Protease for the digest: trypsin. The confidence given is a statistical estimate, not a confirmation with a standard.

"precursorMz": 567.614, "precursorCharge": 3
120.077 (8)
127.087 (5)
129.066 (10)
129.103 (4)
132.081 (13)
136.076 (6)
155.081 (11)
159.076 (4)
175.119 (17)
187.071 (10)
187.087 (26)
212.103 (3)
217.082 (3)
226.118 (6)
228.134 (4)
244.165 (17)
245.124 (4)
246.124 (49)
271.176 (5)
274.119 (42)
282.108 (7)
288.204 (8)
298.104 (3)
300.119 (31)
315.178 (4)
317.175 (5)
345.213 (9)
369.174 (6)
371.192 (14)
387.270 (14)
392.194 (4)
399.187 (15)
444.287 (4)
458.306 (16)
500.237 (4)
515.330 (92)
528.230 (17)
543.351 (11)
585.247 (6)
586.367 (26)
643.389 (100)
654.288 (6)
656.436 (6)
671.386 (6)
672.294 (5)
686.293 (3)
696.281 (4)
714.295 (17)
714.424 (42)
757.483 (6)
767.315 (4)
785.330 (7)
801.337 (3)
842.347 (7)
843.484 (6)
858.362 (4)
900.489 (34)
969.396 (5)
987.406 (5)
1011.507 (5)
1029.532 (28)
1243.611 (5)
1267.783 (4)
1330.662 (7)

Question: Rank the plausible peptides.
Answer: {"SWPSDVEGEAGAGAVLR": 0.99}

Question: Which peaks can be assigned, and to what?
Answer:
y1	175.12
y2	288.20
y3	387.27
y4	458.31
y5	515.33
y6	586.37
y7	643.39
y8	714.42
y10	900.49
y11	1029.53
y14	1330.66
b2	274.12
b6	672.29
b7	801.34
b8	858.36
b9	987.41
y2-NH3	271.18
b6-H2O	654.29
b9-H2O	969.40
a2	246.12
int(AG)	129.07
int(EG-CO)	159.08
int(EG)	187.07
int(GAV)	228.13
int(PSD-H2O)	282.11
int(PSD)	300.12
int(PSDV)	399.19
int(PSDVE)	528.23
int(PSDVEG)	585.25
Looks chimeric with: GPAMLADGTQTIVVTPK, charge 3, m/z 566.97; its peaks: b2 155.08, b3 226.12, y2 244.17, y3 345.21, y5 543.35, y6 656.44, y7 757.48